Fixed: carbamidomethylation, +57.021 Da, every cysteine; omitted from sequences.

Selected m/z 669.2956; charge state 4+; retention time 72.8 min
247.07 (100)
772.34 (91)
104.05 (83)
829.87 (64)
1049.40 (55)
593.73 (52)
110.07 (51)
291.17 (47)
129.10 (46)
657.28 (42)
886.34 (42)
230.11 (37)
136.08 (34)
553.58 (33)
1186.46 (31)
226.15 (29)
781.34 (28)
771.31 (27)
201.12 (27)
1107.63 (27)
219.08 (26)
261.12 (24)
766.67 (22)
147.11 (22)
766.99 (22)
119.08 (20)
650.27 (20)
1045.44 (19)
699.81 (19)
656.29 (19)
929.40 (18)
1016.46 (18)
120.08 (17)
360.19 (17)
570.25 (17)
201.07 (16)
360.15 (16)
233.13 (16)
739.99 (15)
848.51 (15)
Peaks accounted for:
147.11: y1
291.17: y3
656.29: y6
771.31: y7
886.34: y8
1049.40: y9
1186.46: y10
593.73: y10^2+
650.27: y11^2+
699.81: y12^2+
781.34: y13^2+
829.87: y14^2+
553.58: y14^3+
1045.44: y18^2+
739.99: y19^3+
772.34: y20^3+
247.07: b2
360.15: b3
929.40: b8
129.10: y1-H2O
219.08: a2
226.15: int(PK)
233.13: int(PY-CO)
261.12: int(PY)
360.19: int(PYV)
570.25: int(PKDDN)
657.28: int(PKDDNS)
104.05: imm M
110.07: imm H
136.08: imm Y
Match: MDIPKDDNSPYVLHYN(deam)DYSDGSK
Reliability: 99%
Formula: C116H168N28O43S
Backbone bonds with an ion: 16 of 22
Residues the ladder does not order: M1-D2, D6-N8, Y18-D20, G21-S22

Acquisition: The biological source of the sample is Marchantia polymorpha. The sample: run type: fraction series; material: thallus with rhizoids; pooled conditions: Tak-1, Tak-2, Mpfer-1, Mpmri-1; extract: strong cation exchange fractionation; fraction: SCX fraction 6. Protease for the digest: trypsin. Instrument used: Q Exactive Plus. Fragmentation used: HCD.